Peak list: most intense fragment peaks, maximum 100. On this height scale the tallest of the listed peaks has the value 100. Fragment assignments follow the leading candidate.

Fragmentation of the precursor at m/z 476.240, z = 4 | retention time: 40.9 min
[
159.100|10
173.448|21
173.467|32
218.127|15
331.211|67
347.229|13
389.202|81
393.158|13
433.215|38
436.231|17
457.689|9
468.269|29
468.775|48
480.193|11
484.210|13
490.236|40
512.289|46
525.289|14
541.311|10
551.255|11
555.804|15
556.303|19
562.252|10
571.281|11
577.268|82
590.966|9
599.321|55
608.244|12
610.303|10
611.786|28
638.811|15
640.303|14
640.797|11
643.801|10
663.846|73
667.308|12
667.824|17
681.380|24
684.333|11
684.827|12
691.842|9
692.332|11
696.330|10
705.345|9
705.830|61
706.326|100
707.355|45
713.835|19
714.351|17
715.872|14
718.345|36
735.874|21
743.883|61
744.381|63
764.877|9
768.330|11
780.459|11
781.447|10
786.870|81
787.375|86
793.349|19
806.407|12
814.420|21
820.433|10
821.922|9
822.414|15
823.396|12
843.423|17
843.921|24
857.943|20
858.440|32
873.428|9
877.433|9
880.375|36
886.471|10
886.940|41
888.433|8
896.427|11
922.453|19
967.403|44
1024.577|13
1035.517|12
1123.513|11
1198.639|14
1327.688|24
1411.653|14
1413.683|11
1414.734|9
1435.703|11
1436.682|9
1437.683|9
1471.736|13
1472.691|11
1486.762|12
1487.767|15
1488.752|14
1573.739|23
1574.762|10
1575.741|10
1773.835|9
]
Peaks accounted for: 347.229 [y3 +LSK], 541.311 [y5 +GH], 218.127 [z2 +SK], 331.211 [z3 +L], 468.269 [z4 +H], 525.289 [z5 +G], 681.380 [z7 +GV], 780.459 [z8 +V], 468.775 [z10 2+ +GV], 512.289 [z11 2+ +S], 555.804 [z12 2+ +S], 599.321 [z13 2+ +S], 663.846 [z14 2+ +E], 707.355 [z15 2+ +S], 735.874 [z16 2+ +G], 590.966 [z19 3+ +GSR], 433.215 [c4], 490.236 [c5 +G], 577.268 [c6 +S], 793.349 [c8 +ES], 880.375 [c9 +S], 967.403 [c10 +S], 484.210 [c10 2+], 1123.513 [c12 +GV], 562.252 [c12 2+], 611.786 [c13 2+ +V], 640.303 [c14 2+ +G], 1435.703 [c16 +VG], 718.345 [c16 2+], 786.870 [c17 2+ +H], 843.423 [c18 2+ +L], 886.940 [c19 2+ +S], 1024.577 [z11+H], 1198.639 [z13+H], 1327.688 [z14+H], 1471.736 [z16+H], 556.303 [z12 2+ isotope], 787.375 [c17 2+ isotope], 843.921 [c18 2+ isotope]
Possible peptides:
1) DGSRGSESSSGVVGVGHLSK (confidence 0.99)
Modified residues: none; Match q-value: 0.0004; Observed mass: 1900.931 Da

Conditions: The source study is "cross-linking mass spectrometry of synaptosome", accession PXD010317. Derived from Mus musculus. Recorded for this sample: run type: fraction series; strain: C57BL/6; material: cerebellum; extract: synaptosome fraction; treatment: DSSO cross-linking; fraction: SCX fraction 17. Digestion was done with trypsin. The mass spectrometer used was LTQ Orbitrap Elite, with ETD as the fragmentation method.